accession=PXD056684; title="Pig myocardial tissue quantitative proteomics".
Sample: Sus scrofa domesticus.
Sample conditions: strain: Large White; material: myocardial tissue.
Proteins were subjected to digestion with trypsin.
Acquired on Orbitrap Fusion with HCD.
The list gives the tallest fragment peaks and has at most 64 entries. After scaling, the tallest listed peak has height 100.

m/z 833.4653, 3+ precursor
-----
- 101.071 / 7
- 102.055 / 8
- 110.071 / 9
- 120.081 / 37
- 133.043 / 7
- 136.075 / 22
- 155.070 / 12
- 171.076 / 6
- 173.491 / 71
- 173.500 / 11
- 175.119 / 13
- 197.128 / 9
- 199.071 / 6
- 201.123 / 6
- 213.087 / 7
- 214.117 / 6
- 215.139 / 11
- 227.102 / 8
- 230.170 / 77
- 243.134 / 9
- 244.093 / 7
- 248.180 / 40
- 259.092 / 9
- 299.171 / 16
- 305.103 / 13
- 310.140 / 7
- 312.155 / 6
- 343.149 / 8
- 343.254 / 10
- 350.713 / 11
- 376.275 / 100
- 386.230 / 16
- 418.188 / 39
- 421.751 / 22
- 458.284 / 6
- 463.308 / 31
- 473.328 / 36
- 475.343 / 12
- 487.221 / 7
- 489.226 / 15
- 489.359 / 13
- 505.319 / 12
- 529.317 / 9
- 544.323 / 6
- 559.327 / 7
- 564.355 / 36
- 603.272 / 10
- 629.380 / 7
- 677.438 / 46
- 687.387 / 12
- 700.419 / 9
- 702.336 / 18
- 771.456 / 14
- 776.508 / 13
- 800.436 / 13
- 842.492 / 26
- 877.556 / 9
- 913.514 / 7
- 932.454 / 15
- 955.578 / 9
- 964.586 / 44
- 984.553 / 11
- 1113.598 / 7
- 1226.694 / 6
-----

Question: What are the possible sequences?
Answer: (+229.16)-LSAQAAALTSELEALNAALQQR (0.99)

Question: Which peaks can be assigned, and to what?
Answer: 101.071 = immonium Q | 102.055 = immonium E | 175.119 = y1 | 230.170 = intact tag | 343.254 = b1 | 473.328 = a3 | 544.323 = y4 | 629.380 = b4 | 700.419 = b5 | 771.456 = b6 | 800.436 = y7 | 842.492 = b7 | 913.514 = y8 | 955.578 = b8 | 984.553 = y9 | 1113.598 = y10 | 1226.694 = y11

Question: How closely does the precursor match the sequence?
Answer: The computed m/z is 833.4640; the error is therefore +1.5 ppm.

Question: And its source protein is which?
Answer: Nuclear mitotic apparatus protein 1 (NUMA1, A0A0B8RSH5), residues 495 to 516.

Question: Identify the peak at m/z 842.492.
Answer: Identity of m/z 842.492: b7 - the first 7 residues (LSAQAAA), charge 1+.